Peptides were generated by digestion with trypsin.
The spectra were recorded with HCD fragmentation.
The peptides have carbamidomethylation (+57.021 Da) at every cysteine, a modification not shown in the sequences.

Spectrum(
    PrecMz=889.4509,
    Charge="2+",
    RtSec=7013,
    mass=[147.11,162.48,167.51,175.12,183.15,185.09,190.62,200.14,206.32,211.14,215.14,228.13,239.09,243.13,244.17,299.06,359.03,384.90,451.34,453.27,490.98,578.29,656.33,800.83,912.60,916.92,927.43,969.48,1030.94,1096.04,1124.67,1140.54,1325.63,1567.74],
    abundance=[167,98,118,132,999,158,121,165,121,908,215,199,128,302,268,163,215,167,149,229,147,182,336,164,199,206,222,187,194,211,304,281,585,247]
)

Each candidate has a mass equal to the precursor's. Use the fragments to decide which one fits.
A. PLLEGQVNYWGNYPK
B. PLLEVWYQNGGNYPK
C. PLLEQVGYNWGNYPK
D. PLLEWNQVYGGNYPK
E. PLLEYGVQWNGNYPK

A
Ion matches (b and y): 9 for A, 7 for B, 7 for C, 7 for D and 7 for E.

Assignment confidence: near certain, 99%
Ions assigned:
a2: 183.15
b2: 211.14
y11: 1325.63
internal-LE: 243.13
y9: 1140.54
y2: 244.17
y13: 1567.74
b4: 453.27
y7: 927.43
internal-LE-CO: 215.14
internal-QV: 228.13
y5: 578.29
y1: 147.11
internal-QV-CO: 200.14